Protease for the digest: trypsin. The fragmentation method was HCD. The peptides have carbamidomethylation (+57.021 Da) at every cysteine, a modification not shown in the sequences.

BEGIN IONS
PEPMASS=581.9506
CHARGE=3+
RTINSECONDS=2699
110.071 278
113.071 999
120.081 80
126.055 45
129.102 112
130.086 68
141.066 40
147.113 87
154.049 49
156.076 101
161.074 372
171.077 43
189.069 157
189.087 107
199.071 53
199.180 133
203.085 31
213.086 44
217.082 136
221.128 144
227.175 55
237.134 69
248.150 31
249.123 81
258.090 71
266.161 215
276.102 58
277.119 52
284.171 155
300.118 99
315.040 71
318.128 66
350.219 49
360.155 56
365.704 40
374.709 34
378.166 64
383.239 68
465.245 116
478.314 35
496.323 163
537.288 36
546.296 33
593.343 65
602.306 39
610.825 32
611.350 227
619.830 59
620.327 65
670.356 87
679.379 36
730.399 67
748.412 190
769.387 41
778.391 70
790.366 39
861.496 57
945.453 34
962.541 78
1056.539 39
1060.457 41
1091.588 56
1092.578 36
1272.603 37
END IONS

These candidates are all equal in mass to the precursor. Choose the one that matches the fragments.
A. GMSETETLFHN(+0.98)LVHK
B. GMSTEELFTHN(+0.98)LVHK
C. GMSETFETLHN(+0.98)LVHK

Choice C, GMSETFETLHN(+0.98)LVHK. The counts of b and y ions that match are 12 for A, 11 for B and 16 for C.

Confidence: 99%
Annotation:
ion	m/z
y1	147.113
y2	284.171
y3	383.239
y4	496.323
y5	611.350
y6	748.412
y6++	374.709
y7	861.496
y8	962.541
y9	1091.588
y9++	546.296
y10++	619.830
y11++	670.356
y13++	778.391
b2	189.069
b3	276.102
y1-H2O	129.102
y1-NH3	130.086
y2-H2O	266.161
y4-H2O	478.314
y9-H2O++	537.288
y10-H2O++	610.825
y13-H2O++	769.387
b3-H2O	258.090
b14-H2O++	790.366
a2	161.074
internal-SE-CO	189.087
internal-SE-H2O	199.071
internal-SE	217.082
internal-TF-CO	221.128
internal-VH	237.134
internal-TF	249.123
internal-FE	277.119
internal-SET-H2O	300.118
internal-SET	318.128
internal-LVH	350.219
internal-ETF-H2O	360.155
internal-ETF	378.166
internal-HN(+0.98)LV	465.245
imm. H	110.071
imm. F	120.081
y10++ M+1	620.327